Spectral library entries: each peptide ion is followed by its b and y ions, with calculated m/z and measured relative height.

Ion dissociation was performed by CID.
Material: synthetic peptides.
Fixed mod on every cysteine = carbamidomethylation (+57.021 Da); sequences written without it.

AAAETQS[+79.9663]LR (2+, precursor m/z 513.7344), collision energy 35
• 175.119 → 60 y1
• 214.119 → 120 b3
• 288.203 → 60 y2
• 342.657 → 20 y5++
• 343.161 → 90 b4
• 407.179 → 20 y6++
• 442.697 → 999 y7++
• 444.209 → 90 b5
• 455.201 → 559 y3
• 478.216 → 100 y8++
• 572.267 → 60 b6
• 583.260 → 60 y4
• 684.308 → 270 y5
• 739.266 → 10 b7
• 813.350 → 90 y6
• 852.350 → 10 b8
• 884.387 → 110 y7

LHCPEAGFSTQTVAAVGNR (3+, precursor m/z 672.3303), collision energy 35
• 251.150 → 50 b2
• 258.648 → 20 y5++
• 289.162 → 110 y2
• 294.167 → 10 y6++
• 343.701 → 10 y7++
• 346.183 → 529 y3
• 394.225 → 30 y8++
• 411.181 → 60 b3
• 445.252 → 390 y4
• 456.705 → 80 b8++
• 458.254 → 40 y9++
• 500.221 → 110 b9++
• 508.234 → 60 b4
• 516.289 → 500 y5
• 550.745 → 70 b10++
• 552.294 → 50 y11++
• 587.326 → 999 y6
• 614.774 → 310 b11++
• 625.828 → 20 y12++
• 637.276 → 90 b5
• 654.339 → 659 y13++
• 665.298 → 100 b12++
• 686.394 → 310 y7
• 708.313 → 90 b6
• 714.832 → 689 b13++
• 750.351 → 529 b14++
• 754.379 → 30 y15++
• 765.335 → 50 b7
• 785.870 → 519 b15++
• 787.442 → 330 y8
• 802.905 → 50 y16++
• 835.404 → 789 b16++
• 863.914 → 270 b17++
• 882.920 → 60 y17++
• 912.403 → 120 b8
• 915.501 → 110 y9
• 920.936 → 60 b18++
• 951.450 → 20 y18++
• 999.435 → 70 b9
• 1016.548 → 20 y10
• 1100.483 → 20 b10
• 1103.580 → 30 y11
• 1228.542 → 20 b11
• 1329.589 → 10 b12

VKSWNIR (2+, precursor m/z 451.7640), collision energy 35
• 175.119 → 10 y1
• 228.171 → 140 b2
• 251.145 → 20 b4++
• 315.203 → 20 b3
• 402.246 → 230 y3
• 588.325 → 100 y4
• 675.357 → 999 y5
• 728.409 → 10 b6

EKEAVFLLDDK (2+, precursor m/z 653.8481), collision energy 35
• 258.145 → 120 b2
• 262.140 → 749 y2
• 279.150 → 10 b5++
• 302.171 → 20 y5++
• 352.684 → 50 b6++
• 375.705 → 60 y6++
• 377.167 → 230 y3
• 387.187 → 160 b3
• 409.226 → 789 b7++
• 425.239 → 50 y7++
• 458.225 → 120 b4
• 460.758 → 80 y8++
• 465.768 → 120 b8++
• 490.251 → 350 y4
• 523.282 → 280 b9++
• 525.279 → 150 y9++
• 557.293 → 270 b5
• 589.327 → 629 y10++
• 603.335 → 350 y5
• 704.361 → 150 b6
• 750.403 → 999 y6
• 817.445 → 110 b7
• 849.472 → 849 y7
• 920.509 → 509 y8
• 930.529 → 130 b8
• 1045.556 → 480 b9
• 1049.551 → 639 y9
• 1160.583 → 90 b10
• 1177.646 → 20 y10

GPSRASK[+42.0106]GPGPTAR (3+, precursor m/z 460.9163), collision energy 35
• 155.081 → 40 b2
• 175.119 → 20 y1
• 222.632 → 90 y4++
• 242.114 → 20 b3
• 246.156 → 20 y2
• 251.143 → 20 y5++
• 299.669 → 999 y6++
• 328.180 → 310 y7++
• 347.204 → 40 y3
• 363.698 → 370 b7++
• 392.209 → 599 b8++
• 398.215 → 50 b4
• 413.233 → 100 y8++
• 440.735 → 130 b9++
• 444.257 → 669 y4
• 469.252 → 160 b5
• 492.267 → 10 y10++
• 501.278 → 320 y5
• 517.773 → 10 b11++
• 556.284 → 70 b6
• 568.296 → 20 b12++
• 570.318 → 40 y11++
• 598.331 → 769 y6
• 603.815 → 20 b13++
• 613.834 → 180 y12++
• 655.352 → 579 y7
• 726.389 → 230 b7
• 783.411 → 410 b8
• 937.485 → 20 b10

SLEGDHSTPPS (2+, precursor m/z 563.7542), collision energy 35
• 201.123 → 30 b2
• 203.103 → 40 y2
• 300.155 → 20 y3
• 363.656 → 20 b7++
• 370.664 → 10 y7++
• 387.187 → 999 b4
• 399.175 → 20 y8++
• 401.203 → 30 y4
• 414.180 → 20 b8++
• 462.707 → 70 b9++
• 463.696 → 250 y9++
• 488.235 → 60 y5
• 502.214 → 360 b5
• 511.233 → 460 b10++
• 520.238 → 220 y10++
• 625.294 → 10 y6
• 639.273 → 40 b6
• 726.305 → 20 b7
• 740.321 → 839 y7
• 797.342 → 20 y8
• 827.353 → 20 b8
• 924.406 → 30 b9
• 926.385 → 10 y9
• 1021.458 → 20 b10

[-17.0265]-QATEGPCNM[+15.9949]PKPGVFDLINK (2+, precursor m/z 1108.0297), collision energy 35
• 374.240 → 80 y3
• 470.188 → 80 b5
• 487.324 → 400 y4
• 567.241 → 20 b6
• 602.351 → 90 y5
• 607.252 → 10 b11++
• 614.358 → 10 y11++
• 655.779 → 20 b12++
• 684.290 → 20 b13++
• 687.876 → 70 y12++
• 727.272 → 60 b7
• 733.824 → 40 b14++
• 744.898 → 70 y13++
• 749.419 → 140 y6
• 807.358 → 30 b15++
• 824.913 → 50 y14++
• 841.315 → 180 b8
• 848.488 → 40 y7
• 864.871 → 80 b16++
• 873.439 → 230 y15++
• 901.950 → 999 y16++
• 905.509 → 60 y8
• 921.413 → 30 b17++
• 966.471 → 110 y17++
• 977.956 → 30 b18++
• 988.350 → 569 b9
• 1002.562 → 889 y9
• 1016.995 → 120 y18++
• 1034.977 → 30 b19++
• 1052.514 → 20 y19++
• 1085.403 → 60 b10
• 1130.657 → 50 y10
• 1213.498 → 20 b11
• 1227.710 → 629 y11
• 1310.550 → 70 b12
• 1367.572 → 20 b13
• 1374.745 → 70 y12
• 1466.640 → 40 b14
• 1488.788 → 50 y13
• 1613.709 → 20 b15
• 1648.819 → 30 y14
• 1728.736 → 290 b16
• 1745.871 → 10 y15
• 1841.820 → 40 b17
• 1954.904 → 90 b18

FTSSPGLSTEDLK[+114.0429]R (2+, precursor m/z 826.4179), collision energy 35
• 249.123 → 20 b2
• 417.257 → 50 y2
• 423.187 → 20 b4
• 481.749 → 10 y7++
• 530.341 → 140 y3
• 538.291 → 10 y8++
• 566.801 → 40 y9++
• 577.262 → 10 b6
• 615.328 → 999 y10++
• 645.368 → 120 y4
• 658.844 → 280 y11++
• 690.346 → 60 b7
• 702.360 → 240 y12++
• 752.884 → 30 y13++
• 774.410 → 100 y5
• 777.378 → 30 b8
• 875.458 → 170 y6
• 962.490 → 529 y7
• 1007.468 → 10 b10
• 1075.574 → 60 y8
• 1122.495 → 50 b11
• 1132.596 → 100 y9
• 1229.648 → 589 y10
• 1316.680 → 50 y11
• 1403.713 → 50 y12
• 1477.717 → 50 b13